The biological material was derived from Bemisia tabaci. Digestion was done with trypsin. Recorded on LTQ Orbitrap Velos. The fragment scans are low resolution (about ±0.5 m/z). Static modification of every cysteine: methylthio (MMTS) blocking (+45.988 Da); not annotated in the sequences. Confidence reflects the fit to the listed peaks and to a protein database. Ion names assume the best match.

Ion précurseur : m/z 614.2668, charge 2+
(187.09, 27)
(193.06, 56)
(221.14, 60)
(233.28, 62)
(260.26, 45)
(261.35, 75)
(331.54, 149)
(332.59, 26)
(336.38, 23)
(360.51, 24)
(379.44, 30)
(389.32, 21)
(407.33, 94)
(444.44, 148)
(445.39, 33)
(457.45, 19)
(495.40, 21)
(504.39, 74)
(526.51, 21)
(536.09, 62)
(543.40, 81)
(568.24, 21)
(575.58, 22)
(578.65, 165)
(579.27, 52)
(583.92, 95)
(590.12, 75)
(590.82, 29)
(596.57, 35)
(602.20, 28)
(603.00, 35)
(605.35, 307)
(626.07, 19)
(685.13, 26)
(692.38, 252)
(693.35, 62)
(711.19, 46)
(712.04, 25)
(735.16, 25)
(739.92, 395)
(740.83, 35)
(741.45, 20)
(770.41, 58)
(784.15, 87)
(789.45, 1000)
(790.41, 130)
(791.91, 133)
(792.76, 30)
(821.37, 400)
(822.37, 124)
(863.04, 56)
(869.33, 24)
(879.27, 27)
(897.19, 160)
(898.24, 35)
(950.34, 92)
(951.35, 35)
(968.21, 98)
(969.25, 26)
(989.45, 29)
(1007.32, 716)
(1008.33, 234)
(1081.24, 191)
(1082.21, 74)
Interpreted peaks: 260.26 is y2+ | 444.44 is y4+ | 543.40 is y5+ | 692.38 is y6+ | 821.37 is y7+ | 950.34 is y8+ | 1007.32 is y9+ | 504.39 is y9++ | 578.65 is y10++ | 221.14 is b2+ | 407.33 is b4+ | 536.09 is b5+ | 685.13 is b6+ | 784.15 is b7+ | 897.19 is b8+ | 968.21 is b9+ | 1081.24 is b10+ | 989.45 is y9-H2O+ | 879.27 is b8-H2O+ | 193.06 is a2+ | 605.35 is p-H2O++ | 445.39 is y4+ isotope | 693.35 is y6+ isotope | 822.37 is y7+ isotope | 898.24 is b8+ isotope | 951.35 is y8+ isotope | 969.25 is b9+ isotope | 1008.33 is y9+ isotope | 1082.21 is b10+ isotope
Call: ACGEECVIAIK
Match confidence: secure, 99%
PTMs: only the fixed ones | Theoretical neutral mass: 1226.5168 Da | Mass error: +1.9 ppm | Cleavages seen: 10 of 10 | Protein match: Eukaryotic translation initiation factor 5A (BEMITA_LOCUS852, A0A9P0A196) | Precursor neutral mass: 1226.519 Da | Residues whose order the peaks leave open: none